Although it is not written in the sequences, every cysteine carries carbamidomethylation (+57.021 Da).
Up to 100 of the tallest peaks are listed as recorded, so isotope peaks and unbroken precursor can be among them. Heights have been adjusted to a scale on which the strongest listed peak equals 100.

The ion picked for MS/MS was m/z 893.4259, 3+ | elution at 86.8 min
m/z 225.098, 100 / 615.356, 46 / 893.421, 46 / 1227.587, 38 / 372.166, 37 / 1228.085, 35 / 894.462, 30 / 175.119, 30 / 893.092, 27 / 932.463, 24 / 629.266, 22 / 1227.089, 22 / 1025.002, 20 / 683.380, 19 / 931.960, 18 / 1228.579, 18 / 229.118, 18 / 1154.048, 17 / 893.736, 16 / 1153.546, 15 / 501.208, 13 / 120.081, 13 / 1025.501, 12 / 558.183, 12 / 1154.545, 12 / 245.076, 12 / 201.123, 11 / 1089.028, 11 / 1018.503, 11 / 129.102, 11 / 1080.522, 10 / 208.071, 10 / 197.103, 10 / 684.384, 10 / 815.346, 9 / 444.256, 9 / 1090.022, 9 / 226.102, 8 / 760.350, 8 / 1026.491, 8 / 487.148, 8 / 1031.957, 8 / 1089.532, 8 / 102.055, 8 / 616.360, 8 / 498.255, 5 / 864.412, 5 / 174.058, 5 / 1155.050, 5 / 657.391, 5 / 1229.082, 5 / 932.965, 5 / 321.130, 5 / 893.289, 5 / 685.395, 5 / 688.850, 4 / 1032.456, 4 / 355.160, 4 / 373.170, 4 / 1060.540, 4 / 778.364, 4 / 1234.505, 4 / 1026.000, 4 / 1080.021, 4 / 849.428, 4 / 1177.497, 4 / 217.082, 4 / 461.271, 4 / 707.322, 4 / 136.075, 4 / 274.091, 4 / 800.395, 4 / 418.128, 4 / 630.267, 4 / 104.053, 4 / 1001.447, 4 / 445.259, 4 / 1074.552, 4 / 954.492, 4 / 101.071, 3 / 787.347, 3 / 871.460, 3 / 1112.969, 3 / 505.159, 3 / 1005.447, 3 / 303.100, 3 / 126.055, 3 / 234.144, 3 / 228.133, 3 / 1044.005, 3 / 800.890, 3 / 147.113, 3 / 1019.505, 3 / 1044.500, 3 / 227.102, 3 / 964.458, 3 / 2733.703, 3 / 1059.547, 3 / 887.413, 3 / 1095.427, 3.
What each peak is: y(1) (175.119), y(5) (615.356), y(16)(2+) (931.960), y(17)(2+) (1025.002), y(18)(2+) (1089.028), y(19)(2+) (1153.546), y(20)(2+) (1227.089), b(2) (225.098), b(3) (372.166), b(4) (501.208), b(5) (629.266), b(6) (815.346), b(17)(2+) (1031.957), y(18)-18(2+) (1080.021), y(18)-17(2+) (1080.522), a(2) (197.103), a(6) (787.347), precursor-17(3+) (887.413), precursor(3+) (893.092), internal-TD (217.082), immonium Q (101.071), immonium E (102.055), immonium M (104.053), immonium F (120.081), b(2) isotope (226.102), b(3) isotope (373.170), y(5) isotope (616.360), b(5) isotope (630.267), precursor(3+) isotope (893.421), y(16)(2+) isotope (932.463), y(16)(2+) 2nd isotope (932.965), y(17)(2+) isotope (1025.501), y(17)(2+) 2nd isotope (1026.000), b(17)(2+) isotope (1032.456), y(18)(2+) isotope (1089.532), y(19)(2+) isotope (1154.048), y(19)(2+) 2nd isotope (1154.545), y(19)(2+) 3rd isotope (1155.050), y(20)(2+) isotope (1227.587), y(20)(2+) 2nd isotope (1228.085), y(20)(2+) 3rd isotope (1228.579)
Leading candidate: SHFEQWGTLTDCVVMRDPNTKR as its M+1 isotope (prob. 0.90)
Modifications: only the fixed ones; Molecular formula: C114H177N35O36S2; Monoisotopic mass: 2676.2537 Da; Share of listed intensity explained: 65%; Stretches of unproven order: S1-H2, G7-D17, P18-K21

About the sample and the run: The sample originates from Homo sapiens. Enzymatic digestion was performed using trypsin. The fragmentation method was HCD.